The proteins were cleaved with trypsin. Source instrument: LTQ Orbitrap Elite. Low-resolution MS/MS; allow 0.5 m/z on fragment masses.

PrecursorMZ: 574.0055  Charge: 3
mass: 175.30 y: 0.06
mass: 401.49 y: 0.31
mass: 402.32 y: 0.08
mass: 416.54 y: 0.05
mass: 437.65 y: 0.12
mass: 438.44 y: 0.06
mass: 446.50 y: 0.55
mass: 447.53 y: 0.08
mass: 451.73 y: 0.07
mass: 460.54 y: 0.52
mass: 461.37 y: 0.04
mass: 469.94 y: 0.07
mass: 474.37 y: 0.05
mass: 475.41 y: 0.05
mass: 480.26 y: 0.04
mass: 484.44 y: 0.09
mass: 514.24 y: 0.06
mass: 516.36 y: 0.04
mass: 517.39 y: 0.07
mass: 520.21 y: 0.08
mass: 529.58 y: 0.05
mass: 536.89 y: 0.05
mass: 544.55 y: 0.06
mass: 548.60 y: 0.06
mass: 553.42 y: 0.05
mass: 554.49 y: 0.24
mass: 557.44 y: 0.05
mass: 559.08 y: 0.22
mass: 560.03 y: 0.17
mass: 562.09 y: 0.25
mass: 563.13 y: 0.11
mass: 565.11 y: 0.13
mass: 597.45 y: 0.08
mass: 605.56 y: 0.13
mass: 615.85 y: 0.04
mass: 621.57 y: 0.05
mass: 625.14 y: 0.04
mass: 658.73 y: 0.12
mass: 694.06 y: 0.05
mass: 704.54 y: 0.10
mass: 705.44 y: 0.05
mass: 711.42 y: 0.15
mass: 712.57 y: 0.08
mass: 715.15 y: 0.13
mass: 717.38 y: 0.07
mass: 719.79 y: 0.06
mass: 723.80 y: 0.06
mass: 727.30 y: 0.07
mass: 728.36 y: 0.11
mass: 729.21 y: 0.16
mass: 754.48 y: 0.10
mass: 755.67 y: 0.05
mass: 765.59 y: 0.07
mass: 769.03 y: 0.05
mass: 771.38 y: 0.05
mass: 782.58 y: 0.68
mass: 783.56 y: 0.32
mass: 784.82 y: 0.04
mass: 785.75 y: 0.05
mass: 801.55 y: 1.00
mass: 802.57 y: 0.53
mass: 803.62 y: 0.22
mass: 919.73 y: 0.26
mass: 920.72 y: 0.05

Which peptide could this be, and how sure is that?
RLTLLNAHPVMSLVR
Estimated probability: 99%
Competing matches: none found

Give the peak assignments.
y1 (175.30) | y4 (474.37) | y5 (605.56) | y6 (704.54) | y7 (801.55) | y7++ (401.49) | y8++ (469.94) | b4 (484.44) | b5 (597.45) | b6 (711.42) | b8 (919.73) | b8++ (460.54) | b12-H2O++ (658.73) | b13-H2O++ (715.15) | b7 or y14++ (782.58) | y6 isotope (705.44) | b6 isotope (712.57) | y7 isotope (802.57) | b8 isotope (920.72)

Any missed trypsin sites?
Cleavage did not occur after R1; the total is 1.

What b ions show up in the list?
b4, b5, b6 and b8.

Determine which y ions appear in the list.
y1, y4, y5, y6, y7 and y8.